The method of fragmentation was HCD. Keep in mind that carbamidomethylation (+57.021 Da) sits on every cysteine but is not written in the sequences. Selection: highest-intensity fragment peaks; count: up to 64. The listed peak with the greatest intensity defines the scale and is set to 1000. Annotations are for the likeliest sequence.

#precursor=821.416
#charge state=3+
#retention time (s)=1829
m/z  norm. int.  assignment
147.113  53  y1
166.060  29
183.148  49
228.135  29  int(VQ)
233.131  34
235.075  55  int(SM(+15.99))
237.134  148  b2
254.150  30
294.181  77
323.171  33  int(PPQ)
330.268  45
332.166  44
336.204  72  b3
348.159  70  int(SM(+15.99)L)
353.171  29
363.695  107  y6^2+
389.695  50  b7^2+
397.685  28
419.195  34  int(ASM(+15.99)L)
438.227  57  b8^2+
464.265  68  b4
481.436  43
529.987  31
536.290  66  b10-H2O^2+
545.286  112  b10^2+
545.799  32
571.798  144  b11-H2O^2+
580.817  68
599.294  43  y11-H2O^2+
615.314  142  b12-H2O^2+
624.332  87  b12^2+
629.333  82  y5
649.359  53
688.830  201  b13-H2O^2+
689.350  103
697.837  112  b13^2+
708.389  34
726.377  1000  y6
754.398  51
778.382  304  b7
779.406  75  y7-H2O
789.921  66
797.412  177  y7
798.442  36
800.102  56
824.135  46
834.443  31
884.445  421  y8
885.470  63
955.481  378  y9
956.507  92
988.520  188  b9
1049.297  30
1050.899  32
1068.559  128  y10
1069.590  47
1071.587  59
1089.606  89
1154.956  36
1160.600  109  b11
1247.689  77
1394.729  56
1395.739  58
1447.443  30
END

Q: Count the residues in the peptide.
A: A total of 23 residues.

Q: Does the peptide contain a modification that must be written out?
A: Yes. To be listed: oxidation on M13.

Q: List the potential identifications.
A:
- VHVQGQEPLTASM(+15.99)LASAPPQEQK | confident, 99%

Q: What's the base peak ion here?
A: For m/z 726.377, the assignment is y6: the last 6 residues (PPQEQK), charge 1+.